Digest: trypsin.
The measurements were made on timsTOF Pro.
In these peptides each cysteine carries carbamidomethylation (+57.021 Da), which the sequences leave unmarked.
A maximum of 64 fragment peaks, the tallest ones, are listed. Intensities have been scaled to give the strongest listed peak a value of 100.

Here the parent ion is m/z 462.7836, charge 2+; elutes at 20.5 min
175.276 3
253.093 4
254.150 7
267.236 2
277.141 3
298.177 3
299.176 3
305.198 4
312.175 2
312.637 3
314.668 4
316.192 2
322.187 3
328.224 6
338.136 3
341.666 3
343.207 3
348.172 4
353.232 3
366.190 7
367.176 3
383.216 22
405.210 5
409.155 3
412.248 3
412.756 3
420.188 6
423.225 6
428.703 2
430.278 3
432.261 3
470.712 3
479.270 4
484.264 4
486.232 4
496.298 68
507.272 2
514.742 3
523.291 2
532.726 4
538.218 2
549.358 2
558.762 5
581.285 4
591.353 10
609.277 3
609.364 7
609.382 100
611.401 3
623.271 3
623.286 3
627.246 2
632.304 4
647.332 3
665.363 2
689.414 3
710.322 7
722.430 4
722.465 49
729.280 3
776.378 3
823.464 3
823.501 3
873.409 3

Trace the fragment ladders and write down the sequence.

The 2+ precursor ion, m/z 462.7836, has neutral mass 923.553 Da.

y series from the C-terminal end, starting value H2O + H+ (19.018):
y2 312.175: +293.157 = a gap that fits H + R (order open)
y3 383.216: +71.041 = A
y4 496.298: +113.082 = L/I
y5 609.382: +113.084 = L/I
y6 722.465: +113.083 = L/I
y7 823.501: +101.036 = T
From the final y ion to the full peptide (MH+): 101.06 = T

Result: TTLLLA<293.157>, incomplete where a mass is shown. I and L are not distinguished.

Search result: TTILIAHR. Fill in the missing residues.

HR accounts for the 293.157 gap (calc. 293.160).
Calculated mass 923.555 Da; observed 923.553 Da.

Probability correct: 99%
Peak assignments:
mz,ion
609.382,y5
496.298,y4
722.465,y6
383.216,y3
366.190,y3-NH3
328.224,TIL internal
479.270,y4-NH3
305.198,y5(2+)
823.501,y7
298.177,b3-H2O
322.187,IAH internal
316.192,b3
312.175,y2